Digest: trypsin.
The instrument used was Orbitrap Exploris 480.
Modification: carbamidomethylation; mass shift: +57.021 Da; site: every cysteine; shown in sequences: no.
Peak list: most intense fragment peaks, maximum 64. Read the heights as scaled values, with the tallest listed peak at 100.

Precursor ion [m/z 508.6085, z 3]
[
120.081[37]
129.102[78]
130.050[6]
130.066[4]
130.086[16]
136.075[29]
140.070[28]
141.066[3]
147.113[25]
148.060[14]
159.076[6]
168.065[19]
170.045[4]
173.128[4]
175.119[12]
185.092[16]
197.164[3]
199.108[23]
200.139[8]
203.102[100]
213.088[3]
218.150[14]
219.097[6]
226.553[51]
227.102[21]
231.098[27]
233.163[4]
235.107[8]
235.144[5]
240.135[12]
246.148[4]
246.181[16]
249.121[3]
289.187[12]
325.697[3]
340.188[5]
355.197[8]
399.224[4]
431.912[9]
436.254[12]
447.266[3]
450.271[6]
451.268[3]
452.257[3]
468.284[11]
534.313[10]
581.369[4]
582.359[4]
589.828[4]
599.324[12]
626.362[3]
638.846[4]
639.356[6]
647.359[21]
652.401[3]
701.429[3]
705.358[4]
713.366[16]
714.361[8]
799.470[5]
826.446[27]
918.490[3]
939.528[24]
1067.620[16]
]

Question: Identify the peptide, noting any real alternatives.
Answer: TEPEKLLNYFAAK (99%)

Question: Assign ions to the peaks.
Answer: y_1 = 147.113, y_2 = 218.150, y_3 = 289.187, y_4 = 436.254, y_5 = 599.324, y_6 = 713.366, y_7 = 826.446, y_8 = 939.528, y_9 = 1067.620, y_9 2+ = 534.313, y_11 2+ = 647.359, y_11 3+ = 431.912, b_2 = 231.098, y_1-H2O = 129.102, y_1-NH3 = 130.086, y_2-H2O = 200.139, y_10-H2O 2+ = 589.828, y_11-NH3 2+ = 638.846, b_2-H2O = 213.088, a_2 = 203.102, internal EP-CO = 199.108, internal EP = 227.102, internal PEK = 355.197, internal PEKL = 468.284, internal PEKLL = 581.369, imm. F = 120.081, imm. Y = 136.075